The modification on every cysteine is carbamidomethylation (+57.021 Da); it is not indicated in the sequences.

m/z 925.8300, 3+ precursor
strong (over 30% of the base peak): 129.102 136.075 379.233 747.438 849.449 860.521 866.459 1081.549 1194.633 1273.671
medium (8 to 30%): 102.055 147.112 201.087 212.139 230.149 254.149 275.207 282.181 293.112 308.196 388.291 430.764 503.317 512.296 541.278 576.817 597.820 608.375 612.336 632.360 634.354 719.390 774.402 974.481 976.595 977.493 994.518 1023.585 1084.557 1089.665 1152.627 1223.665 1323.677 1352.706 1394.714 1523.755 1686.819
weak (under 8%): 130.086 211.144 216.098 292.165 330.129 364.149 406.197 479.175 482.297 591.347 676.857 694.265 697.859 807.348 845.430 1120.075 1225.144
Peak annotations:
147.112	y1 +K
275.207	y2 +K
388.291	y3 +I
503.317	y4 +D
632.360	y5 +E
719.390	y6 +S
866.459	y7 +F
994.518	y8 +Q
1081.549	y9 +S
541.278	y9^2+
1194.633	y10 +L
597.820	y10^2+
1323.677	y11 +E
1394.714	y12 +A
697.859	y12^2+
1523.755	y13 +E
1686.819	y14 +Y
1084.557	y19^2+
1120.075	y20^2+ +A
1225.144	y22^2+ +PL
1273.671	y23^2+ +P
849.449	y23^3+
230.149	b2 +TK
608.375	b6
1089.665	b11
129.102	y1-H2O
130.086	y1-NH3
977.493	y8-NH3
212.139	b2-H2O
591.347	b6-NH3
201.087	EA internal
211.144	PL internal
216.098	SQ internal
282.181	PLA internal
293.112	YE internal
308.196	PPL internal
330.129	EAE internal
364.149	YEA internal
379.233	PPLA internal
406.197	LYE internal
479.175	FSED internal
482.297	PGTIL internal
102.055	imm(E)
136.075	imm(Y)
Sequences that fit:
#1 TKPPLAPGTILYEAELSQFSEDIKK (99%)
Mods: none
Chemical formula: C127H203N29O40
Precursor neutral mass: 2774.468 Da
Stretches of unproven order: T1-K2, P4-L5, P7-L11

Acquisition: Sample from Homo sapiens. Recorded for this sample: material: right atrium biopsy; clinical group: mitral valve regurgitation; fraction: 12. Digested with trypsin. Tandem mass spectra were obtained on Q Exactive by means of HCD fragmentation.